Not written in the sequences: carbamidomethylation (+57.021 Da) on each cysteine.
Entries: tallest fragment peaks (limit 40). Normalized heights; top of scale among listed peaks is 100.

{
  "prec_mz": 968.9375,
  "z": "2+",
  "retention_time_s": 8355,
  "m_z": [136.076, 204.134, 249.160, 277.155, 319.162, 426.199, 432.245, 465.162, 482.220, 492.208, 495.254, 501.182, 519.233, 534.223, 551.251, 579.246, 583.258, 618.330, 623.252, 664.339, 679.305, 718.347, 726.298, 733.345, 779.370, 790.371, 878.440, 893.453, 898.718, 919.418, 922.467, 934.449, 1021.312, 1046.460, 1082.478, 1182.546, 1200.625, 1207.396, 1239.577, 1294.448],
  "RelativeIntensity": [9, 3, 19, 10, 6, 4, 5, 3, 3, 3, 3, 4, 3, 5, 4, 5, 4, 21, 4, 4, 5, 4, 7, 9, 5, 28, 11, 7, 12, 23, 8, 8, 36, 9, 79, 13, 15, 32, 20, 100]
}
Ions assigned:
204.134 → y2
319.162 → y3
432.245 → y4
618.330 → y5
733.345 → y6
790.371 → y7
919.418 → y8
1082.478 → y9
277.155 → b2
249.160 → a2
465.162 → internal-YEGD
136.076 → Imm-Y
Interpretation: YIYSDGGVYEGDWIDGK - secure, 99%
Modified residues: none; Elemental formula: C89H121N19O30; Calculated mass: 1935.8527 Da; Intensity explained: 39%; Bonds covered: 9 of 16; Protein match: Membrane occupation and recognition nexus protein MORN1 (BN1205_094520, A0A0F7VBC6); Organism: Toxoplasma gondii; Neutral mass: 1935.860 Da

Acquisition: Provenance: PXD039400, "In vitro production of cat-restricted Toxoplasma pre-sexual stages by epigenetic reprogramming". The study's record names Homo sapiens and Toxoplasma gondii RH. Recorded for this sample: strain: RH AP2XII-1 mAID / AP2XI-2 mAID; material: infected human foreskin fibroblast cells; genotype: AP2XII-1 and AP2XI-2 conditional double knockdown (auxin-inducible degron); treatment: indole-3-acetic acid (AP2 depletion); time: 48 h; medium: DMEM with 10% fetal bovine serum. The peptides come from proteins digested with trypsin. Analysis was carried out on Q Exactive HF.